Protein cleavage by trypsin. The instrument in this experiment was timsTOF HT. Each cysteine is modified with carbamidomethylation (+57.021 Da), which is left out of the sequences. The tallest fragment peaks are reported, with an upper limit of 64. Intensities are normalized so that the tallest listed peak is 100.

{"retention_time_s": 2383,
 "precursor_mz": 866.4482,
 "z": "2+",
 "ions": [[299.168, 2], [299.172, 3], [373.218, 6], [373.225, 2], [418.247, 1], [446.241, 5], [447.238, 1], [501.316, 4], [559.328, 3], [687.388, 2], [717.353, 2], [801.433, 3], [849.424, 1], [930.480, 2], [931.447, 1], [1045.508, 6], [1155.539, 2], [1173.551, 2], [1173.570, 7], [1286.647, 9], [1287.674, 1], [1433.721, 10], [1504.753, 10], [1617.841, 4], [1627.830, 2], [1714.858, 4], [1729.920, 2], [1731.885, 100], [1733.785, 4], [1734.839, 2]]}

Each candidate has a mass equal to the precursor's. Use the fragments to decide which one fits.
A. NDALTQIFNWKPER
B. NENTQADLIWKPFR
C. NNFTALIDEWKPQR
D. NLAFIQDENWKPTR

D, i.e. NLAFIQDENWKPTR.

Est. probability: 0.99
Peak assignments: 1731.89 parent | 1504.75 y12 | 1433.72 y11 | 1286.65 y10 | 1173.57 y9 | 1045.51 b9 | 373.22 y3 | 446.24 b4 | 501.32 y4 | 1617.84 y13 | 299.17 b3 | 801.43 y6 | 559.33 b5 | 687.39 b6 | 1155.54 y9-H2O | 930.48 y7 | 717.35 y11++ | 931.45 b8 | 418.25 a4